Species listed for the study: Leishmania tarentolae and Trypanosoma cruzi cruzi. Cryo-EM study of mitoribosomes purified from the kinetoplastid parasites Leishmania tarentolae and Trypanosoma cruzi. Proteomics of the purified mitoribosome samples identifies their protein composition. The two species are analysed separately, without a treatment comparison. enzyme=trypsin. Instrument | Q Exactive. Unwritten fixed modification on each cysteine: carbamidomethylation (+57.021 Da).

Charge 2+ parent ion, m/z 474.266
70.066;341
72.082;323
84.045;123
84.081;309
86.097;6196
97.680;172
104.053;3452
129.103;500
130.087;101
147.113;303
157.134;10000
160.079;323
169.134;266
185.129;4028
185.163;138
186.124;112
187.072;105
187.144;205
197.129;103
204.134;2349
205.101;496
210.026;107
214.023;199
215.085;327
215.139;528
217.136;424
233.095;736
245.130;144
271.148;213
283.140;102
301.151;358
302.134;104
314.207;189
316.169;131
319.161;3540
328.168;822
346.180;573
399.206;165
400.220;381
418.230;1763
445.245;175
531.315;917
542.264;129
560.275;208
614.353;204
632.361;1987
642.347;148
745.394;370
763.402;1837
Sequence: ALMTLVN[+0.9840]GK, probability 99%
Molecular formula: C41H74N10O13S; Calculated mass: 946.5158 Da; Share of listed intensity explained: 94%; Organism: Leishmania tarentolae; Observed mass: 946.517 Da; Residues the ladder does not order: A1-L2
Marked peaks:
72.082 → imm(V)
84.081 → imm(K-NH3)
86.097 → imm(L/I)
104.053 → imm(M)
129.103 → y1-H2O
130.087 → y1-NH3
147.113 → y1
157.134 → a2
185.129 → b2
186.124 → y2-H2O
187.144 → int TL-CO
197.129 → int TL-H2O
204.134 → y2
205.101 → int MT-CO
215.085 → int MT-H2O
215.139 → int TL
217.136 → int LM-CO
233.095 → int MT
245.130 → int LM
301.151 → y3-H2O
302.134 → y3-NH3
314.207 → int TLV
316.169 → b3
319.161 → y3
328.168 → int LMT-H2O
346.180 → int LMT
399.206 → b4-H2O
400.220 → y4-H2O
418.230 → y4
445.245 → int MTLV
531.315 → y5
614.353 → y6-H2O
632.361 → y6
745.394 → y7-H2O
763.402 → y7